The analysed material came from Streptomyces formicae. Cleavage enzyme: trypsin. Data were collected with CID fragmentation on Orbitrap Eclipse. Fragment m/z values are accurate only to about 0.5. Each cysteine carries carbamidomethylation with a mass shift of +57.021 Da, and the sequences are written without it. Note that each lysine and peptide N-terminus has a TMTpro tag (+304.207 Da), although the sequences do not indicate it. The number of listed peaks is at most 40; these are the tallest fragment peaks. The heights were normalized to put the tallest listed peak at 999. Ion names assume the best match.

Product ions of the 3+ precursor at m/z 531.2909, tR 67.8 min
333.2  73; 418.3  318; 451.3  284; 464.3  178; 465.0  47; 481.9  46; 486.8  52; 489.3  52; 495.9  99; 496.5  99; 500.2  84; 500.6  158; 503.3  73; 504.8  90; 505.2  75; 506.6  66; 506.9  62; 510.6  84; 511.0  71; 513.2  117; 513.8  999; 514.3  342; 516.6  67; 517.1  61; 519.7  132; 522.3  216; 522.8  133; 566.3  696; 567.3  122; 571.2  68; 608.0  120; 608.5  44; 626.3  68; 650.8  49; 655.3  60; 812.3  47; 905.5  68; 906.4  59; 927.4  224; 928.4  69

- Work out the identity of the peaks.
  y1 (451.3), y2 (566.3), y3^2 (333.2), b3 (626.3), b4 (812.3), b5 (927.4), b5^2 (464.3), b6^2 (513.8), b7^2 (571.2), b6-H2O^2 (504.8), y2 iso1 (567.3), b5 iso1 (928.4)

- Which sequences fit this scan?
  YGTWDVDK
Match probability: 0.99

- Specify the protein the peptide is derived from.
  Putative lipoprotein (KY5_3299c, A0A291Q9Z6), residues 189 to 196.

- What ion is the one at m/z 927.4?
  m/z 927.4 is assigned as b5, that is, the first 5 residues (YGTWD), charge 1+.

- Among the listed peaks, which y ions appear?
  y1, y2 and y3.

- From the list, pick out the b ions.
  b3, b4, b5, b6 and b7.